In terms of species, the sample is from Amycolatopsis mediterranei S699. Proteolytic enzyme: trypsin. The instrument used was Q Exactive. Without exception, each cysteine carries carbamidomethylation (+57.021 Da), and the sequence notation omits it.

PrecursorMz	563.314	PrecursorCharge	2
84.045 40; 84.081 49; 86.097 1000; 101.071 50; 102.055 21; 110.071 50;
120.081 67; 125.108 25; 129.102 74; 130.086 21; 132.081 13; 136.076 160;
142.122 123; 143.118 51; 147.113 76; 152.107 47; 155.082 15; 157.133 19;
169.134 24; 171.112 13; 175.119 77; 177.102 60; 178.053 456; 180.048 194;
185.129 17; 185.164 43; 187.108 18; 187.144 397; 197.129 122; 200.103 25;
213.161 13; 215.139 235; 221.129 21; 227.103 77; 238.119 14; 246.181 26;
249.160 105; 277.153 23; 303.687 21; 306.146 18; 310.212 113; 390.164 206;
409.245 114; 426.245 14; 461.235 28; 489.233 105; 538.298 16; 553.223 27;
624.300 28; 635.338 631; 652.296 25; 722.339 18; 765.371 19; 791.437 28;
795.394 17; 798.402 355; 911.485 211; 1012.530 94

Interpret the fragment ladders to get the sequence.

Precursor neutral mass is 1124.613 Da (m/z 563.314, charge state 2+).

y ions read from the C-terminal end; the starting point is water plus a proton (19.018):
y1 147.113: +128.095 = K
y2 246.181: +99.068 = V
y3 409.245: +163.064 = Y
y5 635.338: +226.093 = a gap (could be E + P, in either order)
y6 798.402: +163.064 = Y
y7 911.485: +113.083 = L/I
y8 1012.530: +101.045 = T
Difference between MH+ and the last y ion: 113.09 = L/I

So far the sequence reads LTLY<226.093>YVK, with masses in place of the unread parts. Leu and Ile weigh the same, so both are written L.

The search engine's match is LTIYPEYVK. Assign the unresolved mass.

PE weighs 226.095, for the gap of 226.093.
Total: 1124.612 Da calculated, 1124.613 Da from the precursor.

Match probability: 99%
Peak labels: y_1 +K 147.113, y_2 +V 246.181, y_3 +Y 409.245, y_5 +PE 635.338, y_6 +Y 798.402, y_7 +I 911.485, y_8 +T 1012.530, b_2 +LT 215.139, y_1-H2O 129.102, y_1-NH3 130.086, b_2-H2O 197.129, b_3-H2O 310.212, a_2 187.144, int PE 227.103, int IY-CO 249.160, int IY 277.153, int YPE 390.164, int PEYV 489.233, imm(E-H2O) 84.045, imm(K-NH3) 84.081, imm(L/I) 86.097, imm(E) 102.055, imm(Y) 136.076